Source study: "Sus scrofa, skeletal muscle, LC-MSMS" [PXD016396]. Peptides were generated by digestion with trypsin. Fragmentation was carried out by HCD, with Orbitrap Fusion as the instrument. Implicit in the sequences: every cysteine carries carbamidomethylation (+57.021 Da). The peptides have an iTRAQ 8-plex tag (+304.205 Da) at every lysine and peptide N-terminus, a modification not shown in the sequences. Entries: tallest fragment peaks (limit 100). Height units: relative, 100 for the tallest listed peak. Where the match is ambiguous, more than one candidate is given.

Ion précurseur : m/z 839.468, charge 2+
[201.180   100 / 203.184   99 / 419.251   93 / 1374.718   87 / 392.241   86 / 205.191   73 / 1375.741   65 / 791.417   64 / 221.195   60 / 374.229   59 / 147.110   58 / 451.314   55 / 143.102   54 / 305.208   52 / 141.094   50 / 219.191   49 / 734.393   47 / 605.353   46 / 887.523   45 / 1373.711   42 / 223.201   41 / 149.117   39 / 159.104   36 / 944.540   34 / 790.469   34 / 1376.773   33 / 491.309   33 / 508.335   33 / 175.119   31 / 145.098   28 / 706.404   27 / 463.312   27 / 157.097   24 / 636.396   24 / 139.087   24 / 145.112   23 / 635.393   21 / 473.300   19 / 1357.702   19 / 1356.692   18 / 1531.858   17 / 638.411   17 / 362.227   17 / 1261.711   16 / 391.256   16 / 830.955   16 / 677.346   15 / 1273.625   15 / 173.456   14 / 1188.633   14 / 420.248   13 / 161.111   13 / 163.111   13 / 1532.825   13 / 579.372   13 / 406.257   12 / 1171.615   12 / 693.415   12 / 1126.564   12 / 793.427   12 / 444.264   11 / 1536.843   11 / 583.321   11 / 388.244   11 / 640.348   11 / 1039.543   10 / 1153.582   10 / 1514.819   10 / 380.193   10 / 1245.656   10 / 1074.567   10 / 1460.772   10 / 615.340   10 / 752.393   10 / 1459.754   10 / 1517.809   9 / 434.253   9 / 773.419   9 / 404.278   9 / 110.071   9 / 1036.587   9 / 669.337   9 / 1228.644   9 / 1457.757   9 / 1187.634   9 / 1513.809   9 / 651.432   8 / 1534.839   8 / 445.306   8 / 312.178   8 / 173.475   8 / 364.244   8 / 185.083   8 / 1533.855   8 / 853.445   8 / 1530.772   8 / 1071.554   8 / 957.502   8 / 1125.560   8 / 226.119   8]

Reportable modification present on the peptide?
No, none to report.

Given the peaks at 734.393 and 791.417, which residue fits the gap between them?
For a gap of 57.024, the match is glycine (G), with residue mass 57.021.

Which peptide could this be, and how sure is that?
1) SVNEGPPGGAGK: 99%

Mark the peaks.
305.208 = cleaved tag, 364.244 = a1, 380.193 = int. PPGGA, 392.241 = b1, 444.264 = y7++, 451.314 = y1, 463.312 = a2, 473.300 = b2-H2O, 491.309 = b2, 508.335 = y2, 579.372 = y3, 605.353 = b3, 636.396 = y4, 693.415 = y5, 706.404 = a4, 734.393 = b4, 790.469 = y6, 791.417 = b5, 830.955 = p-NH3++, 887.523 = y7, 944.540 = y8, 1153.582 = b10-NH3, 1187.634 = y10